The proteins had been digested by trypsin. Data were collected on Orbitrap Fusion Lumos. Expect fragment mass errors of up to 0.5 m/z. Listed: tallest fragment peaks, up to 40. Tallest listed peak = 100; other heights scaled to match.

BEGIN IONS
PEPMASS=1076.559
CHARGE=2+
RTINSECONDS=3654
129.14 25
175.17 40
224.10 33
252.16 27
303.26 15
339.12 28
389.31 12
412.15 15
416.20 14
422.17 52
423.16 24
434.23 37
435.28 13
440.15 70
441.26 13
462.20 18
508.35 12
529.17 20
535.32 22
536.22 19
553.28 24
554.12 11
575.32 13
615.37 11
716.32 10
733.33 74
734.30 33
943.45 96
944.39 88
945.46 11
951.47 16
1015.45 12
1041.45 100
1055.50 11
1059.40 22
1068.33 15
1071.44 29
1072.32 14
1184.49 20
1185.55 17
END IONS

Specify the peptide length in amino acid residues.
19 residues long.

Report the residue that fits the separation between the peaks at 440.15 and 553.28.
For a gap of 113.13, the match is leucine or isoleucine (L/I), with residue mass 113.08.

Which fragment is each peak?
175.17 [y1] | 303.26 [y2] | 339.12 [b3] | 412.15 [a4] | 416.20 [y3-H2O] | 422.17 [b4-H2O] | 434.23 [y3] | 435.28 [y3 iso1] | 440.15 [b4] | 441.26 [b4 iso1] | 535.32 [b5-H2O] | 553.28 [b5] | 554.12 [b5 iso1] | 716.32 [y6-NH3] | 733.33 [y6] | 734.30 [y6 iso1] | 943.45 [y8] | 1071.44 [y9] | 1072.32 [y9 iso1] | 1184.49 [y10] | 1185.55 [y10 iso1]

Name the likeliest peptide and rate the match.
- [-17.0265]-QLNTLGQDDIKPIPSDMKR [99%]

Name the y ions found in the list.
y1, y2, y3, y6, y8, y9 and y10.